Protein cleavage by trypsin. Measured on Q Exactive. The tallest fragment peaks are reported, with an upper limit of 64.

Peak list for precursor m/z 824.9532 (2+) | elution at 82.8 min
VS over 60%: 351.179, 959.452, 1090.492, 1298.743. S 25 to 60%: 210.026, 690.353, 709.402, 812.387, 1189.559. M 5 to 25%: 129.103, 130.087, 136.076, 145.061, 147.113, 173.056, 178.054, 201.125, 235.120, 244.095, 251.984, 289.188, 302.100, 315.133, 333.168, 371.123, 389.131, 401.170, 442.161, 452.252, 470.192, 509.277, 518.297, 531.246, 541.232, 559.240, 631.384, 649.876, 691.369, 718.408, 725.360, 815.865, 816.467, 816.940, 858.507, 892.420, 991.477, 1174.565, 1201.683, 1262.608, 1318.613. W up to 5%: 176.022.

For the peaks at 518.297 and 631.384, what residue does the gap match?
Gap: 113.087 | Match: leucine or isoleucine (L/I) | Residue mass: 113.084

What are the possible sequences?
VNHPTEILNIGQSVK
Assignment confidence: 0.99
Not ruled out: n/a

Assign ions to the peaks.
129.103 y1-H2O | 130.087 y1-NH3 | 147.113 y1 | 333.168 b3-H2O | 351.179 b3 | 518.297 y5 | 631.384 y6 | 649.876 y12++ | 709.402 y13-H2O++ | 718.408 y13++ | 858.507 y8 | 1201.683 y11 | 1298.743 y12

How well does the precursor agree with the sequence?
The m/z calculates to 824.9545, so the error is -1.6 ppm.

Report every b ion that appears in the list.
b3.

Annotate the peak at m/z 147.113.
That peak, m/z 147.113, is y1: the last residue (K), charge 1+.